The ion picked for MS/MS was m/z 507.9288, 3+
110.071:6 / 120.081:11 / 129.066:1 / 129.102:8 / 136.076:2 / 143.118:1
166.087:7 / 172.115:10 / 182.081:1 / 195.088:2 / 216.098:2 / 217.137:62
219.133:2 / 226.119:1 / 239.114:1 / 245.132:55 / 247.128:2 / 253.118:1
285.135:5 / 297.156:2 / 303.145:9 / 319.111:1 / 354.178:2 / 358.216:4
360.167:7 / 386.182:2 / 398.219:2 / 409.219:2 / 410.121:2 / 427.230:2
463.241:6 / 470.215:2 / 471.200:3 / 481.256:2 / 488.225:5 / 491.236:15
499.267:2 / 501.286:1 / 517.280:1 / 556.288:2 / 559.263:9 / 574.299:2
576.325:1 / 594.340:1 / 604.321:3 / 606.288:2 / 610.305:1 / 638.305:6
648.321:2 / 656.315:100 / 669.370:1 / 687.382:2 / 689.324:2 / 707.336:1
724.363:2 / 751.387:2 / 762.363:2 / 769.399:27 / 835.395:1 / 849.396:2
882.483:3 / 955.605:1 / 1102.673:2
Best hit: TNKFDTQLFHTIG
Posterior probability: 90%
Modifications: none | Calculated monoisotopic mass: 1520.7623 Da | Precursor mass error: +1.5 ppm | Bond coverage: 6 of 12 | Organism: Homo sapiens | Neutral mass: 1520.765 Da | Stretches of unproven order: T1-N2, K3-D5, H10-G13
Assignments:
| m/z | ion |
|---|---|
| 427.230 | y4 |
| 574.299 | y5 |
| 687.382 | y6 |
| 216.098 | b2 |
| 606.288 | b5 |
| 707.336 | b6 |
| 835.395 | b7 |
| 409.219 | y4-18 |
| 556.288 | y5-18 |
| 669.370 | y6-18 |
| 689.324 | b6-18 |
| 110.071 | imm. H |
| 120.081 | imm. F |
Apparently also in the isolation window: MIIPAQGHF (2+), giving y1 166.087, b2 245.132, y2 303.145, b3 358.216, y3 360.167, y4 488.225, y5 559.263, y6 656.315, y7 769.399, y8 882.483

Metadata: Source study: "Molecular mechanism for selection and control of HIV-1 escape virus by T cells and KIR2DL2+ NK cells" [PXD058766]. The study covers Homo sapiens and Human immunodeficiency virus 1. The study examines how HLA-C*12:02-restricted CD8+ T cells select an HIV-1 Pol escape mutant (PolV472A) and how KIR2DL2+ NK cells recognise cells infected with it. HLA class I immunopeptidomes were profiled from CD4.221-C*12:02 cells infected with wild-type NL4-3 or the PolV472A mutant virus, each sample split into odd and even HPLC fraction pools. Sample conditions: strain: CD4.221-C*12:02; material: B lymphoblastoid cells; treatment: HIV-1 NL4-3 PolV472A infection; genotype: virus Pol V472A mutant; time: 3 days post infection; extract: HLA class I peptides (W6/32 immunoprecipitation); fraction: even fraction pool. No protease was added before measurement. Instrument used: Q Exactive HF.